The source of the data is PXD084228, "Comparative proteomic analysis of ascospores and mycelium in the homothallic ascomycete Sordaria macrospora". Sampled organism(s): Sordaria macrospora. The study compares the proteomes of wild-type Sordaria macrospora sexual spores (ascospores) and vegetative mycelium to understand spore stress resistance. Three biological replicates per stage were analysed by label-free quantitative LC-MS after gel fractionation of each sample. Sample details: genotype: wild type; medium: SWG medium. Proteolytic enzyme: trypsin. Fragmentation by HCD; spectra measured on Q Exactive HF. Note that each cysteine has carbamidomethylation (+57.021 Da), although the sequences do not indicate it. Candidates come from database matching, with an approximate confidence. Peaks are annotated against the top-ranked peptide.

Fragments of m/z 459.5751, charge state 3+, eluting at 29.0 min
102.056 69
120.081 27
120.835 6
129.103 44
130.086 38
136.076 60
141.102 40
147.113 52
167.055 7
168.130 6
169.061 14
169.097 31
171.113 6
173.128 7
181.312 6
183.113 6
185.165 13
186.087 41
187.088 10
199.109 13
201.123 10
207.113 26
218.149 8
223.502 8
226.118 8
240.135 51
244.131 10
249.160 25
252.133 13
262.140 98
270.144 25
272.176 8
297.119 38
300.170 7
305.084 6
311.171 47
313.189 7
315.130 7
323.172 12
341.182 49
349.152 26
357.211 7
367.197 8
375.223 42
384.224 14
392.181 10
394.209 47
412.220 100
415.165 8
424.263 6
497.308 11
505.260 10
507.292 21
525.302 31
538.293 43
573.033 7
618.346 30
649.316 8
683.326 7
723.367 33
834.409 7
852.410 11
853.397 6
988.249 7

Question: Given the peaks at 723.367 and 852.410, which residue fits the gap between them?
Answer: The separation is 129.043, consistent with glutamate (E) at residue mass 129.043.

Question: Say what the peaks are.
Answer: 147.11 = y1+ +K; 262.14 = y2+ +D; 375.22 = y3+ +I; 538.29 = y4+ +Y; 723.37 = y6+ +GQ; 852.41 = y7+ +E; 199.11 = b2+ +TP; 270.14 = b3+ +A; 341.18 = b4+ +A; 412.22 = b5+ +A; 525.30 = b6+ +I; 129.10 = y1-H2O+; 130.09 = y1-NH3+; 244.13 = y2-H2O+; 357.21 = y3-H2O+; 649.32 = y5-NH3+; 252.13 = b3-H2O+; 323.17 = b4-H2O+; 394.21 = b5-H2O+; 507.29 = b6-H2O+; 171.11 = a2+; 313.19 = a4+; 384.22 = a5+; 497.31 = a6+; 141.10 = internal PA-CO; 169.10 = internal PA; 186.09 = internal GQ; 240.14 = internal PAA; 297.12 = internal EGQ-H2O; 311.17 = internal PAAA; 315.13 = internal EGQ; 349.15 = internal GQY; 392.18 = internal YID; 102.06 = E immonium; 136.08 = Y immonium; 187.09 = internal GQ M+1

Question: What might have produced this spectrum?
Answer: TPAAAIEGQYIDK (99%)

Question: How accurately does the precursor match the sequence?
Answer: Calculation gives m/z 459.5734, hence an error of +3.7 ppm.

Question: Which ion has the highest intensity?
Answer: m/z 412.220 is labelled b5+, which refers to the first 5 residues (TPAAA), charge 1+.

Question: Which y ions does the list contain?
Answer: y1, y2, y3, y4, y6 and y7.

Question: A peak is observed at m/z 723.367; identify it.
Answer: m/z 723.367 is identified as y6+, representing the last 6 residues (GQYIDK), charge 1+.